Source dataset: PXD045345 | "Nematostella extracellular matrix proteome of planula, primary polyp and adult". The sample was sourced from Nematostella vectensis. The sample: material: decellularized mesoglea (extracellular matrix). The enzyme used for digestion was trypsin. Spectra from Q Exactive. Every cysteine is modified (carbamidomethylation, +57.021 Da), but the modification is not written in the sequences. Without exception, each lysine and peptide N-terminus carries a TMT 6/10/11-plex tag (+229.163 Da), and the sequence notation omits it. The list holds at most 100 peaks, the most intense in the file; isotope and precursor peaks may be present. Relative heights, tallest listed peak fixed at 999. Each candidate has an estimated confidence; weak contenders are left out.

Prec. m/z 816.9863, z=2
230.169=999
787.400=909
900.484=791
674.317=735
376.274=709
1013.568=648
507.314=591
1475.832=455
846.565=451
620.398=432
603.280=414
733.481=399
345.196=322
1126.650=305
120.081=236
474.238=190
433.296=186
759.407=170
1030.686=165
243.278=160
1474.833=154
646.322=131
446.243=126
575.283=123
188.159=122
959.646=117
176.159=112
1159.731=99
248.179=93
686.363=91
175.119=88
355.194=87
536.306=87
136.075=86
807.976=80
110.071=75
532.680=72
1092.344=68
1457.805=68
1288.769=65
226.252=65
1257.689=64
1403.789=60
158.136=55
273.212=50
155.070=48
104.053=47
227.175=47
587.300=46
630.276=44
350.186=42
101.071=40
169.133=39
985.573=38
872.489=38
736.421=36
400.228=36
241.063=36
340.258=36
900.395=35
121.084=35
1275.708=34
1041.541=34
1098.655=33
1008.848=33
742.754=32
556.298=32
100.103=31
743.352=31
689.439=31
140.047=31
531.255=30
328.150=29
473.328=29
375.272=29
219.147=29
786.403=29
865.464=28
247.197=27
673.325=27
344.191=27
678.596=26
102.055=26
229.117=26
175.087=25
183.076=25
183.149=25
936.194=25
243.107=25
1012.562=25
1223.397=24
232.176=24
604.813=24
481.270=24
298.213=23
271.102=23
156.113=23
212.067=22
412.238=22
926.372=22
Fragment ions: [(376.274, "y1"), (507.314, "y2"), (620.398, "y3"), (733.481, "y4"), (846.565, "y5"), (959.646, "y6"), (1030.686, "y7"), (1159.731, "y8"), (1288.769, "y9"), (345.196, "b1"), (474.238, "b2"), (603.280, "b3"), (674.317, "b4"), (787.400, "b5"), (900.484, "b6"), (1013.568, "b7"), (1126.650, "b8"), (1257.689, "b9"), (446.243, "a2"), (575.283, "a3"), (646.322, "a4"), (759.407, "a5"), (872.489, "a6"), (985.573, "a7"), (1098.655, "a8"), (807.976, "precursor-H2O++"), (227.175, "internal-IL"), (298.213, "internal-AIL"), (340.258, "internal-ILL"), (102.055, "immonium E"), (104.053, "immonium M"), (230.169, "intact tag")]
Top hit: DEEAILLIMK
Probability: 99%
Alternatives: nothing close
Modified residues: only the fixed ones
Calculated mass: 1631.9574 Da
Error: +0.4 ppm
Bond coverage: 9 of 9
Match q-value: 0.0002
Precursor neutral mass: 1631.958 Da